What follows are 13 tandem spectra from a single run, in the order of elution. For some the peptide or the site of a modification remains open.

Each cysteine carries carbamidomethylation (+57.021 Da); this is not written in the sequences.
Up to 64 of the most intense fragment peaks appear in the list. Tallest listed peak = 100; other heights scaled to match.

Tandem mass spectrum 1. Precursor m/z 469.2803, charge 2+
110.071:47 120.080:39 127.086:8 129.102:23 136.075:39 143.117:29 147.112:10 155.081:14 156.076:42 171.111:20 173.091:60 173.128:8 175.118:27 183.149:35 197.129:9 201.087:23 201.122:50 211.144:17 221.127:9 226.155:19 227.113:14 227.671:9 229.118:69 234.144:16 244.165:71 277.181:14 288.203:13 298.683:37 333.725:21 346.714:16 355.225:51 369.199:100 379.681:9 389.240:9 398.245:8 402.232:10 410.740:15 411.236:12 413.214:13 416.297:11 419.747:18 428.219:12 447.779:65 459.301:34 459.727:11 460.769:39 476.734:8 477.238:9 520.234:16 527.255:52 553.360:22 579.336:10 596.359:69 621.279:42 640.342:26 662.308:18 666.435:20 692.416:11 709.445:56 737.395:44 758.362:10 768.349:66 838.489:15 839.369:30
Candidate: VEIHK(+43.01)LR (90%)
Assignments: y1 175.118, y2 288.203, y3 459.301, y4 596.359, y4 2+ 298.683, y5 709.445, y5 2+ 355.225, y6 838.489, y6 2+ 419.747, b2 229.118, y4-NH3 579.336, y5-NH3 692.416, y5-NH3 2+ 346.714, y6-H2O 2+ 410.740, y6-NH3 2+ 411.236, a2 201.122, precursor-NH3 2+ 460.769, H immonium 110.071

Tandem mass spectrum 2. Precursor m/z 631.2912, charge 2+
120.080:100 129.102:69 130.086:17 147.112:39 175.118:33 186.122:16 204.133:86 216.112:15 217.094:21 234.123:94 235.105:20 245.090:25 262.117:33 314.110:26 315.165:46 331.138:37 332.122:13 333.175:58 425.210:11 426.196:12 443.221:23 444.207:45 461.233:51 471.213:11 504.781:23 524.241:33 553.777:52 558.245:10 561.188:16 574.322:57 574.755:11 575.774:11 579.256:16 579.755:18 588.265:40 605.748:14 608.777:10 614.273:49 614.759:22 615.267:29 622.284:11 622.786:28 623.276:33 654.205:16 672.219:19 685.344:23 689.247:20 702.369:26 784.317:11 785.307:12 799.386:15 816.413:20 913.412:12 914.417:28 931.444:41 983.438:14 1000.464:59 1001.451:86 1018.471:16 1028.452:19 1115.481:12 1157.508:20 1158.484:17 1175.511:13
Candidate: NFS(-18.01)DNQLQEGK (90%)
Assignments: y1 147.112, y2 204.133, y3 333.175, y4 461.233, y5 574.322, y6 702.369, y7 816.413, y8 931.444, y9 1000.464, b2 262.117, b3 331.138, y1-H2O 129.102, y1-NH3 130.086, y2-H2O 186.122, y3-H2O 315.165, y4-H2O 443.221, y4-NH3 444.207, y6-NH3 685.344, y7-NH3 799.386, y8-NH3 914.417, y9-NH3 983.438, b2-NH3 245.090, b3-NH3 314.110, b7-NH3 784.317, a2 234.123, precursor-H2O 2+ 622.284, internal-FS(-18.01) 217.094, internal-FS(-18.01)D 332.122, F immonium 120.080

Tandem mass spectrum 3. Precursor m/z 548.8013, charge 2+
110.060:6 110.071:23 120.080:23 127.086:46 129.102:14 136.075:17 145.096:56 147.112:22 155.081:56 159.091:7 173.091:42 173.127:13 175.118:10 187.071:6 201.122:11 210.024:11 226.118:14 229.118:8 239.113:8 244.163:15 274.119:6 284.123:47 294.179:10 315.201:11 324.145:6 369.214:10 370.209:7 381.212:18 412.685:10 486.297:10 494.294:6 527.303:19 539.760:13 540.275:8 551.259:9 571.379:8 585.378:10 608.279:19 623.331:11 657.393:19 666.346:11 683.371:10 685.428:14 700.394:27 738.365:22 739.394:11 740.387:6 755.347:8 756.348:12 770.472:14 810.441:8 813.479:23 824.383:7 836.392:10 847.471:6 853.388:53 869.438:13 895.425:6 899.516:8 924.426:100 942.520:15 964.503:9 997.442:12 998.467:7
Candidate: GPEIDVK(+43.01)APK (90%)
Assignments: y1 147.112, y2 244.163, y3 315.201, y4 486.297, y6 700.394, y7 813.479, y8 942.520, b2 155.081, b3 284.123, y1-H2O 129.102, y6-NH3 683.371, a2 127.086

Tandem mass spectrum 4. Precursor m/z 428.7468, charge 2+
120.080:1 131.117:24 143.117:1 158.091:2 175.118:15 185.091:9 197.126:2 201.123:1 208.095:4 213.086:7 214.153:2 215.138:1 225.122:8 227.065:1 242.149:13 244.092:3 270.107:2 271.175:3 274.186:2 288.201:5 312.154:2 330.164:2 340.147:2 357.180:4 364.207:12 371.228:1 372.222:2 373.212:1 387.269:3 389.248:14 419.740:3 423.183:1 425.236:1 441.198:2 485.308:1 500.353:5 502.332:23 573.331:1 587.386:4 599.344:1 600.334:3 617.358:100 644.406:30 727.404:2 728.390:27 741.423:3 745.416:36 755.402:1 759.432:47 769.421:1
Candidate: PDGSLLVR (99%)
Assignments: y1 175.118, y2 274.186, y3 387.269, y4 500.353, y5 587.386, y6 644.406, y7 759.432, b2 213.086, b3 270.107, y1-NH3 158.091, y7-H2O 741.423, a2 185.091, precursor-H2O 2+ 419.740, internal-GSLL 371.228

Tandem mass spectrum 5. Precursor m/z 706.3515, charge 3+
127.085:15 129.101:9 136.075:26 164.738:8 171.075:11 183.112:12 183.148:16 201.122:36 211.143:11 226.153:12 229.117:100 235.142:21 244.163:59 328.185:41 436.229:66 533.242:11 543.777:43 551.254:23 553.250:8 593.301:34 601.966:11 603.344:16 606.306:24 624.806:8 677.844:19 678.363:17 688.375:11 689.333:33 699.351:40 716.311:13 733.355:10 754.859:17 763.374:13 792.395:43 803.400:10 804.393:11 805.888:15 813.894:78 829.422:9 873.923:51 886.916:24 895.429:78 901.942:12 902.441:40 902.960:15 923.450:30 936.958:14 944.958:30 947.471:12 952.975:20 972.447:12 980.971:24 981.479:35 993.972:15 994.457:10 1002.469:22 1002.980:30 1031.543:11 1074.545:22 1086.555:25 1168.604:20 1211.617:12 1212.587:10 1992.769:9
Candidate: LDVYTQWHQQSQSTK(+43.01)PK (70%)
Assignments: y2 244.163, y5 603.344, y9 1074.545, y10 1211.617, y10 2+ 606.306, y11 2+ 699.351, y12 2+ 763.374, y13 2+ 813.894, y14 2+ 895.429, y15 2+ 944.958, y16 2+ 1002.469, b2 229.117, b3 328.185, y1-H2O 129.101, y2-H2O 226.153, y12-NH3 2+ 754.859, y14-NH3 2+ 886.916, y16-NH3 2+ 993.972, a2 201.122, internal-TQWH 553.250, Y immonium 136.075

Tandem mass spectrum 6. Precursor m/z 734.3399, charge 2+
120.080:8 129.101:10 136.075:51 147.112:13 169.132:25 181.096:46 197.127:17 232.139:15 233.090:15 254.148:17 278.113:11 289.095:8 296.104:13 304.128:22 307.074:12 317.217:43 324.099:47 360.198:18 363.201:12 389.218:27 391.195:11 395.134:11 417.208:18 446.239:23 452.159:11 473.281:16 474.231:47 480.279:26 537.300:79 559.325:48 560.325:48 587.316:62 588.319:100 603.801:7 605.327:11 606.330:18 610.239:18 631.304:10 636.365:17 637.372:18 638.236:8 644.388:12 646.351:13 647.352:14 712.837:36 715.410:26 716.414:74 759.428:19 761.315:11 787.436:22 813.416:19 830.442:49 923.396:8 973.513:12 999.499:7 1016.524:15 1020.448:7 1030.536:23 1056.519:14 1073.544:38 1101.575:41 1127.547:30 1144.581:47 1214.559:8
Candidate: YCAGWADK(+43.01)IQGR (90%)
Assignments: y2 232.139, y3 360.198, y4 473.281, y7 830.442, y8 1016.524, y9 1073.544, y10 1144.581, b2 324.099, b3 395.134, b4 452.159, b5 638.236, y7-NH3 813.416, y8-NH3 999.499, y9-NH3 1056.519, y10-NH3 1127.547, a2 296.104, a5 610.239, internal-CAG 289.095, Y immonium 136.075

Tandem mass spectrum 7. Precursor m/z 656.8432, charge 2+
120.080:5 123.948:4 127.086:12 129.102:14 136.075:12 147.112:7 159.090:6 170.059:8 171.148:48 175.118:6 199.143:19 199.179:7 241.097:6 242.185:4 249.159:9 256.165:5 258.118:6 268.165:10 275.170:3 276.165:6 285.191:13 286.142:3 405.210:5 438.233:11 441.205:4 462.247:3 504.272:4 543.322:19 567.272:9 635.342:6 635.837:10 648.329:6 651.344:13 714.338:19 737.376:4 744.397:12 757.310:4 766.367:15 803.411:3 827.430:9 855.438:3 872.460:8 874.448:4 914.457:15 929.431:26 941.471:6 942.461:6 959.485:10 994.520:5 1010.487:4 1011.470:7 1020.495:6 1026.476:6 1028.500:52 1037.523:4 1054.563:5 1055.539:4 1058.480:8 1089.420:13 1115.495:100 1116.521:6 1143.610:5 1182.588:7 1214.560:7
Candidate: LK(+43.01)NSLFEYQK (90%)
Assignments: y1 147.112, y2 275.170, y3 438.233, y4 567.272, y5 714.338, y6 827.430, y7 914.457, y8 1028.500, b2 285.191, y1-H2O 129.102, y6-H2O 2+ 405.210, y8-H2O 1010.487, y8-NH3 1011.470, b2-NH3 268.165, precursor-NH3 2+ 648.329, F immonium 120.080, Y immonium 136.075

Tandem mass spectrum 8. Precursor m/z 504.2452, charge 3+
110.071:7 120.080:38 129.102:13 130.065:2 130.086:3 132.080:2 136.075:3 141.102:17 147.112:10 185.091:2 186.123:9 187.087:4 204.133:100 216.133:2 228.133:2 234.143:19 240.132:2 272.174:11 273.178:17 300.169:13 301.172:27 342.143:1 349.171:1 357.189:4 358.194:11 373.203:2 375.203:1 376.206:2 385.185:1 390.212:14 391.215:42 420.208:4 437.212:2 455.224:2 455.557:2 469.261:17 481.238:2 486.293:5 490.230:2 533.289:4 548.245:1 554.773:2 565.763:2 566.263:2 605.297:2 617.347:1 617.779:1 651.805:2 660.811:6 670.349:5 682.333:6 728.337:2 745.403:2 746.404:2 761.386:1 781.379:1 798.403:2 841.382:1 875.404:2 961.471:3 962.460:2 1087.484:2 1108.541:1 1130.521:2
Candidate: FAT(-18.01)TFYQHLADSK (80%) or FATT(-18.01)FYQHLADSK (5%)
Localization is not certain.
Assignments, taking the likeliest candidate: y1 147.112, y2 234.143, y3 349.171, y4 420.208, y5 533.289, y6 670.349, y7 798.403, y8 961.471, y8 2+ 481.238, y9 1108.541, y9 2+ 554.773, y10 2+ 605.297, y12 2+ 682.333, y12 3+ 455.224, b7 841.382, y1-H2O 129.102, y1-NH3 130.086, y2-H2O 216.133, y7-NH3 781.379, b4-H2O 385.185, internal-HLAD 437.212, H immonium 110.071, F immonium 120.080, Y immonium 136.075, y12 3+ M+1 455.557

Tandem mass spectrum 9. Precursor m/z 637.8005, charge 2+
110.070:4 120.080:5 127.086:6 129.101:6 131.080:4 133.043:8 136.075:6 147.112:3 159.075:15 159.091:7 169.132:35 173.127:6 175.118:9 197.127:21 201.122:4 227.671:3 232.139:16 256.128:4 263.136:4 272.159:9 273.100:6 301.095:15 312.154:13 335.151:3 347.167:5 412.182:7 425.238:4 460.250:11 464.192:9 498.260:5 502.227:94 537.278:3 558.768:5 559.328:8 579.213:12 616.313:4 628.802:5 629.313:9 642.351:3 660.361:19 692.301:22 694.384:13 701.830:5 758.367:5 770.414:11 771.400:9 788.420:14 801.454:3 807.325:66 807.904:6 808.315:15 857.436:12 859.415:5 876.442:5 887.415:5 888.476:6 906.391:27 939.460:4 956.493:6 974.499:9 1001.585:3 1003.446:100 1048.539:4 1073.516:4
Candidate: unassigned

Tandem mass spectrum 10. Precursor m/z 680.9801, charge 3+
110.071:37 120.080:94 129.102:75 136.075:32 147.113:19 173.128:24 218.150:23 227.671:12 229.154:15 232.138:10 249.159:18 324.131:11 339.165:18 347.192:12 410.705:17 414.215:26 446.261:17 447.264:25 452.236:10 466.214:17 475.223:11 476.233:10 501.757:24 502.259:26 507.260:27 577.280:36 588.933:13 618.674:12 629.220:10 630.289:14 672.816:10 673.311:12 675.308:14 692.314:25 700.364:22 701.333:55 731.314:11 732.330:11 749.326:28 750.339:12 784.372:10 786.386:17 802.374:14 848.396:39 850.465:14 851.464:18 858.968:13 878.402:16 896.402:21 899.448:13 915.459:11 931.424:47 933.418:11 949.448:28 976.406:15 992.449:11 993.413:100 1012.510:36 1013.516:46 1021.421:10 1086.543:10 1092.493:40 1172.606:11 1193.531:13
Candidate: LYHSEAFTVN(-17.03)FGDTEEAK (40%)
Assignments: y1 147.113, y2 218.150, y3 347.192, y4 476.233, y5 577.280, y6 692.314, y7 749.326, y8 896.402, y9 993.413, y10 1092.493, y11 1193.531, b3 414.215, b5 630.289, b6 701.333, b7 848.396, b8 949.448, b8 2+ 475.223, b12 2+ 675.308, y1-H2O 129.102, y7-H2O 731.314, y8-H2O 878.402, y9-NH3 976.406, b8-H2O 931.424, b8-H2O 2+ 466.214, a2 249.159, H immonium 110.071, F immonium 120.080, Y immonium 136.075

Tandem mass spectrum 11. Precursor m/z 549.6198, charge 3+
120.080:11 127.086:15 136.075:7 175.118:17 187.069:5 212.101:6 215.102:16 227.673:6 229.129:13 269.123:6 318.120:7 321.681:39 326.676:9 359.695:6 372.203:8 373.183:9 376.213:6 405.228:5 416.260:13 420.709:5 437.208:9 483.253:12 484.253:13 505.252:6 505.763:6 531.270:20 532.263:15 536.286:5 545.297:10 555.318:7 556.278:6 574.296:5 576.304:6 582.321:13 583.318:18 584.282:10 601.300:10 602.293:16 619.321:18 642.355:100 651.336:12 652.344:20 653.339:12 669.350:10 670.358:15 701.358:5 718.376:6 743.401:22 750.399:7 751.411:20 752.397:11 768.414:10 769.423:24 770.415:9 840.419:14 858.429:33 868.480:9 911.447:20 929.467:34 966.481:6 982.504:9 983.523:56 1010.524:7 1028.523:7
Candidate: GK(+43.01)GFSVVADTPELQR (75%) or (+43.01)-GKGFSVVADTPELQR (15%)
Localization is not certain.
Assignments, taking the likeliest candidate: y1 175.118, y3 416.260, y4 545.297, y5 642.355, y5 2+ 321.681, y6 743.401, y6 2+ 372.203, y7 858.429, y8 929.467, y9 1028.523, b2 229.129, b6 619.321, b7 718.376, b7 2+ 359.695, y7-H2O 840.419, y7-H2O 2+ 420.709, y8-H2O 911.447, y9-H2O 1010.524, y9-H2O 2+ 505.763, b2-NH3 212.101, b3-NH3 269.123, b6-H2O 601.300, b6-NH3 602.293, b7-NH3 701.358, internal-AD 187.069, F immonium 120.080

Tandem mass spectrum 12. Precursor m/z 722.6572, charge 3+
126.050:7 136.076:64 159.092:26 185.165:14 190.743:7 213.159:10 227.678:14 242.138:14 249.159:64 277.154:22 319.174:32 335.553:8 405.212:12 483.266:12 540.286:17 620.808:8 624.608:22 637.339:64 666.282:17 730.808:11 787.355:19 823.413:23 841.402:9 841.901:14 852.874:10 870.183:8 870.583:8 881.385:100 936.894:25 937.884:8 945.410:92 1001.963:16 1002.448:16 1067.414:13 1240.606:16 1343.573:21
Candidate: YLQGMLEAGEGGDWPGPGGPR, carrying a sodium ion in place of a proton (+21.982 Da) at an undetermined site (90%)
Assignments: y5 483.266, y5 2+ 242.138, y6 540.286, y7 637.339, y7 2+ 319.174, y8 823.413, y14 2+ 666.282, y15 2+ 730.808, y16 2+ 787.355, y17 2+ 852.874, y18 2+ 881.385, y19 2+ 945.410, y20 2+ 1001.963, b2 277.154, b3 405.212, b13 1343.573, y19-NH3 2+ 936.894, a2 249.159, Y immonium 136.076, W immonium 159.092

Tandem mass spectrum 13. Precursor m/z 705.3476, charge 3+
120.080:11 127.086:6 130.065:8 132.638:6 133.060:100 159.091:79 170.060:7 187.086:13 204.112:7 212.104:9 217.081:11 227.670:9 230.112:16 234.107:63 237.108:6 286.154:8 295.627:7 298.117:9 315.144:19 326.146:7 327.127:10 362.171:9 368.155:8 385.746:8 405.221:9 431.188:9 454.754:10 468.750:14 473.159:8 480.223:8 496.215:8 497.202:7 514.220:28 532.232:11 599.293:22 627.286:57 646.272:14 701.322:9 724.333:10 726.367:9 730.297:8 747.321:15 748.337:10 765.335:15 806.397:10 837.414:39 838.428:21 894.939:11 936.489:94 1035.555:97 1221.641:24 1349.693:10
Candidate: LNDHFPLVVWQTGSGTQTN (99%)
Assignments: y1 133.060, y2 234.107, y3 362.171, y8 765.335, b4 480.223, b5 627.286, b6 724.333, b7 837.414, b8 936.489, b8 2+ 468.750, b9 1035.555, b10 1221.641, b11 1349.693, y2-NH3 217.081, y7-H2O 646.272, y8-H2O 747.321, a5 599.293, internal-QT-H2O 212.104, internal-QT 230.112, internal-VW 286.154, internal-WQ 315.144, F immonium 120.080, W immonium 159.091

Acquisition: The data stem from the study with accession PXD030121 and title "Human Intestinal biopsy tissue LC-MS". Organism of origin: Homo sapiens. Sample conditions: material: colon biopsy tissue; clinical group: severe ulcerative colitis; treatment: none (no infliximab history). Proteolysis was carried out with trypsin. Instrument and fragmentation method: Orbitrap Exploris 480, HCD.